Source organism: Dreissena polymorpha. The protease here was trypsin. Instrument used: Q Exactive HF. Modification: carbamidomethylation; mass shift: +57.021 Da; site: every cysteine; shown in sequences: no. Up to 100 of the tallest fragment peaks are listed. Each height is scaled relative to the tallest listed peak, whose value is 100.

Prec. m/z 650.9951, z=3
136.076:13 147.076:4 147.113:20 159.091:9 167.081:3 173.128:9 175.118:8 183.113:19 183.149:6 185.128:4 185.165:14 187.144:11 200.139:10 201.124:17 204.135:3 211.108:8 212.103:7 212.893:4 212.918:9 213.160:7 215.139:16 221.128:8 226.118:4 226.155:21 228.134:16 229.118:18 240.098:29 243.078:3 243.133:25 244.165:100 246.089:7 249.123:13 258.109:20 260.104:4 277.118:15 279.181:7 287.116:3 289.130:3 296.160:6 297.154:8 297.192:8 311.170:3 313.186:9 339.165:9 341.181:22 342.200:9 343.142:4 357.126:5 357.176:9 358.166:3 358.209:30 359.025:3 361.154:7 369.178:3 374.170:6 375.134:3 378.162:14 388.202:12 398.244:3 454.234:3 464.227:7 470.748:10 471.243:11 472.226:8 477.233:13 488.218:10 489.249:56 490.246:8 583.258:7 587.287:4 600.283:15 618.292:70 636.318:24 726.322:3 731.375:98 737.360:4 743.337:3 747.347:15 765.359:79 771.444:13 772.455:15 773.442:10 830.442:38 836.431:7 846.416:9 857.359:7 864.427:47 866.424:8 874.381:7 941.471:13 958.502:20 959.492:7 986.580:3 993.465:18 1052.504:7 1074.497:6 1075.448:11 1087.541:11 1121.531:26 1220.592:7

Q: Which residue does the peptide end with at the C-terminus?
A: Lysine [K].

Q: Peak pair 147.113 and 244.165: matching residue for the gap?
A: The distance between the peaks is 97.052, which fits the residue mass of proline (P), 97.053.

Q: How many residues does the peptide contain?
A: It contains 16 residues.

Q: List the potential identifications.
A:
1) KCVTFEVEQVIEMNPK (0.99)

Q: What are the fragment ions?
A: [(147.113, "y(1)"), (173.128, "internal-VT-CO"), (183.113, "internal-VT-H2O"), (185.165, "internal-VI-CO"), (200.139, "internal-QV-CO"), (201.124, "internal-VT"), (211.108, "internal-EV-H2O"), (212.103, "internal-NP"), (213.160, "internal-VI"), (215.139, "internal-IE-CO"), (221.128, "internal-TF-CO"), (226.155, "y(2)-H2O"), (228.134, "internal-QV"), (229.118, "internal-EV"), (240.098, "internal-EQ-H2O"), (243.133, "internal-IE"), (244.165, "y(2)"), (246.089, "internal-MN"), (249.123, "internal-TF"), (258.109, "internal-EQ"), (260.104, "internal-CV"), (277.118, "internal-FE"), (289.130, "b(2)"), (339.165, "internal-VEQ-H2O"), (341.181, "y(3)-NH3"), (342.200, "internal-VIE"), (343.142, "internal-MNP"), (357.176, "internal-VEQ"), (358.209, "y(3)"), (361.154, "internal-CVT"), (375.134, "internal-EMN"), (388.202, "b(3)"), (470.748, "y(8)-H2O^2"), (471.243, "b(4)-H2O"), (472.226, "b(4)-NH3"), (477.233, "internal-VTFE"), (488.218, "internal-IEMN"), (489.249, "b(4)"), (600.283, "y(5)-H2O"), (618.292, "y(5)"), (636.318, "b(5)"), (731.375, "y(6)"), (737.360, "a(6)"), (747.347, "b(6)-H2O"), (765.359, "b(6)"), (830.442, "y(7)"), (836.431, "a(7)"), (846.416, "b(7)-H2O"), (864.427, "b(7)"), (941.471, "y(8)-NH3"), (958.502, "y(8)"), (993.465, "b(8)"), (1087.541, "y(9)"), (1121.531, "b(9)"), (1220.592, "b(10)")]

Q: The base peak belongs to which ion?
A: Ion: y(2). m/z: 244.165. Corresponds to the last 2 residues (PK), charge 1+.

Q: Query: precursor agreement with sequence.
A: Calculation gives m/z 650.9936, hence an error of +2.3 ppm.

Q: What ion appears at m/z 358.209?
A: You are looking at y(3) at m/z 358.209, which corresponds to the last 3 residues (NPK), charge 1+.